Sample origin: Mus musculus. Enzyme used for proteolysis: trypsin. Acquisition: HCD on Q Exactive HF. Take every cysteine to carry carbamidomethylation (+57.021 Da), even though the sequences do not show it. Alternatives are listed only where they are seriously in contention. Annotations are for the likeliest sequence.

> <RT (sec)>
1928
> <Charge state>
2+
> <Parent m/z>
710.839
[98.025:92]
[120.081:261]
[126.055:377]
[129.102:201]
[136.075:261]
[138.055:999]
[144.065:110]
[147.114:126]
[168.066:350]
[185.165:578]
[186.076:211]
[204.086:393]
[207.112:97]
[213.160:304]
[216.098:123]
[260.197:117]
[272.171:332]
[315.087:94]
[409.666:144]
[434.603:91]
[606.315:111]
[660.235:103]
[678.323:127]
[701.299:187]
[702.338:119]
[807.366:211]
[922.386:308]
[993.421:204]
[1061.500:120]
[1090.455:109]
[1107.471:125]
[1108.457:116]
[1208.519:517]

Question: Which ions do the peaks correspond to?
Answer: y2 +PR at 272.171; y5 +NYE at 678.323; y6 +E at 807.366; y7 +N(deam) at 922.386; y8 +A at 993.421; y9 +N at 1107.471; y10 +T at 1208.519; b2 +VI at 213.160; y9-NH3 at 1090.455; a2 at 185.165; prec-NH3++ at 702.338; TN internal at 216.098; Y immonium at 136.075

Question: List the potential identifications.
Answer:
#1 VITNAN(deam)ENYEPR	99%